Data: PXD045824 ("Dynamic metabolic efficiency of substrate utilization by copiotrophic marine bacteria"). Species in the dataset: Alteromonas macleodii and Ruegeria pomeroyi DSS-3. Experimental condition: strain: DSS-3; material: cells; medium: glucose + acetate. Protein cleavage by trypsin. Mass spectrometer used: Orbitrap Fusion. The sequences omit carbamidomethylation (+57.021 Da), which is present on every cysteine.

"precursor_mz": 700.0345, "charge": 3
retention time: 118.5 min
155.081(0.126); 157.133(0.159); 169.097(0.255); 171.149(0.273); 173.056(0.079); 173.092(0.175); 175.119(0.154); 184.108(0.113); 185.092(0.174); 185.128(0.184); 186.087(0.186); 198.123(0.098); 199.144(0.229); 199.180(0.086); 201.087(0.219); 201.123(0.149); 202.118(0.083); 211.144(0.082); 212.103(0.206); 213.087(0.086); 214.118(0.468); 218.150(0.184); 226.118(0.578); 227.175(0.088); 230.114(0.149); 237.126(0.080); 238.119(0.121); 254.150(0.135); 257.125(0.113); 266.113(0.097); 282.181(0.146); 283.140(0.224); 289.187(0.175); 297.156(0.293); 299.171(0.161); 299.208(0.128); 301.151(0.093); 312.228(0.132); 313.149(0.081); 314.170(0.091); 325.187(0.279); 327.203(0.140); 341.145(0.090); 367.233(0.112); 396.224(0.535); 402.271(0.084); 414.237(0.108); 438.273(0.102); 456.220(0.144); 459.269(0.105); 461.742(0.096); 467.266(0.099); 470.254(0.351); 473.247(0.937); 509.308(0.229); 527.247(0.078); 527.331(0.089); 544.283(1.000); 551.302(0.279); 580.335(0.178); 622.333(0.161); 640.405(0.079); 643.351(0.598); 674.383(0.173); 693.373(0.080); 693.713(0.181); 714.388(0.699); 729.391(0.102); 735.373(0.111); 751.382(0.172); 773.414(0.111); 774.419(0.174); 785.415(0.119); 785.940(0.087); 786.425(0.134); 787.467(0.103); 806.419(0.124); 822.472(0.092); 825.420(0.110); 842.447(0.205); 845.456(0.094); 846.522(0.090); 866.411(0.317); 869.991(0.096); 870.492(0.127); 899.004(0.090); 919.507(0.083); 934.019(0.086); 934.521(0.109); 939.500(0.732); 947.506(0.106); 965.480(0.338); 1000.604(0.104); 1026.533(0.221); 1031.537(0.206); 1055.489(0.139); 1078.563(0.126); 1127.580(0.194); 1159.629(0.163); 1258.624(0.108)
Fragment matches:
y4+ 473.25
y4++ 237.13
y5+ 544.28
y6+ 643.35
y7+ 714.39
y8+ 842.45
y9+ 939.50
y9++ 470.25
y10+ 1026.53
y11+ 1127.58
y12+ 1258.62
b3+ 214.12
b4+ 327.20
b5+ 414.24
b7+ 640.41
y4-NH3+ 456.22
y8-NH3+ 825.42
y9-NH3++ 461.74
b5-H2O+ 396.22
b6-H2O+ 509.31
b9-H2O+ 822.47
a4+ 299.21
int(APN) 283.14
int(PQA) 297.16
int(QAV) 299.17
int(SPQ) 313.15
int(LAE) 314.17
Candidate: AAALSILAEMTSPQAVAPNRS
P(correct): 0.99
Mods: none; Mass error: -3.4 ppm; Explained intensity: 43%; Backbone bonds with an ion: 13 of 20; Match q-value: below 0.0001; Protein match: Orotidine 5'-phosphate decarboxylase (pyrF, Q5LND3); Residues: 220-240; Organism: Ruegeria pomeroyi
Looks chimeric with: VVLLLGHNPGIAEFAGQIVDEAPAHAR/4 at m/z 699.38, with y1+ 175.12, b2+ 199.14, b3+ 312.23, y5+ 551.30, y7+ 751.38, b8+ 846.52, y8+ 866.41, y9+ 965.48, y10+ 1078.56